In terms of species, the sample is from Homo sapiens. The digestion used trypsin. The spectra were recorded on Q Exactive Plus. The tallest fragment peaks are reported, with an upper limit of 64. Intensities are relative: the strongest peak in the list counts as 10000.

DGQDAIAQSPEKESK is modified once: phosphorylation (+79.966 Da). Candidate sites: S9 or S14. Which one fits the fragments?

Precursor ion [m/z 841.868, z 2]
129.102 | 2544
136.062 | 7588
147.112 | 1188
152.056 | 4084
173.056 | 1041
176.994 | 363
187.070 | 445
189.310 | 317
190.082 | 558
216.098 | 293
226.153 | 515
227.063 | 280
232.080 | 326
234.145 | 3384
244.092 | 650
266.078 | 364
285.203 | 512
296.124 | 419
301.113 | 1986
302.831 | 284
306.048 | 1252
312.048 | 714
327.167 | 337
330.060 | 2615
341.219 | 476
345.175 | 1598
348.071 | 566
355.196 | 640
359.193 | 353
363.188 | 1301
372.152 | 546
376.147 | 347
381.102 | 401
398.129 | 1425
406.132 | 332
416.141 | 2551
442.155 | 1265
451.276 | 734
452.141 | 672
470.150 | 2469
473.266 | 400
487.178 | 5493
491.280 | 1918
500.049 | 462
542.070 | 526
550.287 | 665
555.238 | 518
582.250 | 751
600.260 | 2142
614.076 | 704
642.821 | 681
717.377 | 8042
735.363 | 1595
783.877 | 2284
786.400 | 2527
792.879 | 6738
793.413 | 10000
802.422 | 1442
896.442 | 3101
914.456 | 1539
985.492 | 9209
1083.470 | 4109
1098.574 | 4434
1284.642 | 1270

S9 bears the modification, and the peptide is DGQDAIAQS[Phospho]PEKESK. Localization to S9 is in line with y2 at 234.145, y4 at 491.280 and y6 at 717.377; localization to S14 is not.

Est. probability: 0.99
Fragment annotation:
| m/z | ion |
|---|---|
| 985.49 | y9-H3PO4 |
| 717.38 | y6 |
| 792.88 | p-H3PO4 2+ |
| 487.18 | b5 |
| 1098.57 | y10-H3PO4 |
| 1083.47 | y9 |
| 234.15 | y2 |
| 416.14 | b4 |
| 129.10 | y1-H2O |
| 786.40 | y7-H3PO4 |
| 470.15 | b5-NH3 |
| 600.26 | b6 |
| 301.11 | b3 |
| 491.28 | y4 |
| 345.18 | y3-H2O |
| 735.36 | y14-H3PO4 2+ |
| 914.46 | y8-H3PO4 |
| 398.13 | b4-H2O |
| 363.19 | y3 |
| 1284.64 | y12-H3PO4 |
| 147.11 | y1 |
| 173.06 | b2 |
| 582.25 | b6-H2O |
| 642.82 | y12-H3PO4 2+ |
| 244.09 | internal QD |
| 355.20 | internal PEK |
| 372.15 | internal GQDA |
| 187.07 | internal DA |
| 473.27 | y4-H2O |
| 216.10 | internal QD-CO |